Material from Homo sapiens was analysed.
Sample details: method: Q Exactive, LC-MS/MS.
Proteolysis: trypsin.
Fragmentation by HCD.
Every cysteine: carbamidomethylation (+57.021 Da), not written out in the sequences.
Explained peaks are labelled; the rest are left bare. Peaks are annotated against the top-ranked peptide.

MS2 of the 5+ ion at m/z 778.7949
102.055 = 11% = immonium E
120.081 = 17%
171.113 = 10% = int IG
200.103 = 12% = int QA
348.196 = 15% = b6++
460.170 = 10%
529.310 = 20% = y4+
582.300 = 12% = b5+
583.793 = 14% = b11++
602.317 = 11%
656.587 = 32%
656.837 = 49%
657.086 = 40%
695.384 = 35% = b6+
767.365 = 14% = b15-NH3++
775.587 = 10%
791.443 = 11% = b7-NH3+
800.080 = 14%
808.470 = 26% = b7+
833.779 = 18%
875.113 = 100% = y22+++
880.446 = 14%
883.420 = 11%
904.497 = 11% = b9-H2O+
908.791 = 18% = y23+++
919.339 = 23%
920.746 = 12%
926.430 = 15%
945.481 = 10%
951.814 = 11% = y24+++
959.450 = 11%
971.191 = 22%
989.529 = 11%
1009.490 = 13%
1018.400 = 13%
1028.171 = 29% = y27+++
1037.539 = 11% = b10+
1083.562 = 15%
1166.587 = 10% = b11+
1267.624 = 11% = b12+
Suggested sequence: NPDRVLIGGDETPEGQRAVQALCAVYEHWVPREK
Confidence: 60%
Could also be: none of these (confidence 40%)
Neutral mass: 3888.938 Da